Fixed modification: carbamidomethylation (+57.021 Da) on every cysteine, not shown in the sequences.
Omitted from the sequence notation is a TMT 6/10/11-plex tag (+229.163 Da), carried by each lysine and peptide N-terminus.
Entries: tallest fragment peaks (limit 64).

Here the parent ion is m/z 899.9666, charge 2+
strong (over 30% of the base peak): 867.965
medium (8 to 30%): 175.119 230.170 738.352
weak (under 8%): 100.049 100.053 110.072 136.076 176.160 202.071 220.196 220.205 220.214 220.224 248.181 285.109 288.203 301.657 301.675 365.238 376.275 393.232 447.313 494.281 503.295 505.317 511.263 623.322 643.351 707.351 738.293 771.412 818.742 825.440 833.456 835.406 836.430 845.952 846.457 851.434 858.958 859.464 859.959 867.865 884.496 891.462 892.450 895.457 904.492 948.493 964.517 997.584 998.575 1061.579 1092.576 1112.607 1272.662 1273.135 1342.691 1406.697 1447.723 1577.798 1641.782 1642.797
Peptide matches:
#1 YTEDIIQGM(ox)SQIR	confident
Mods: oxidation on M9 | Elemental formula: C74[13C]4H128N19[15N]O26S | Mass error: +2.9 ppm | Matched intensity: 71% | Bond coverage: 10 of 12
Peaks accounted for: 136.076 imm Y | 175.119 y1+ | 230.170 tag ion | 288.203 y2+ | 365.238 a1+ | 393.232 b1+ | 494.281 b2+ | 503.295 y4+ | 623.322 b3+ | 643.351 y6-CH4SO+ | 707.351 y6+ | 738.352 b4+ | 771.412 y7-CH4SO+ | 835.406 y7+ | 851.434 b5+ | 867.965 precursor-CH4SO++ | 884.496 y8-CH4SO+ | 948.493 y8+ | 964.517 b6+ | 997.584 y9-CH4SO+ | 1061.579 y9+ | 1092.576 b7+ | 1112.607 y10-CH4SO+ | 1342.691 y12-CH4SO+ | 1406.697 y12+ | 1447.723 b11-CH4SO+

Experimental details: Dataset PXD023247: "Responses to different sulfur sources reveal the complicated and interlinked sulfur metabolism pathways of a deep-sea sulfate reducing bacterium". Derived from Oceanidesulfovibrio marinus. Experimental condition: run type: fraction series; strain: CS1; material: cells. Protease for the digest: trypsin. The spectra come from Q Exactive Plus, and fragmentation was by HCD.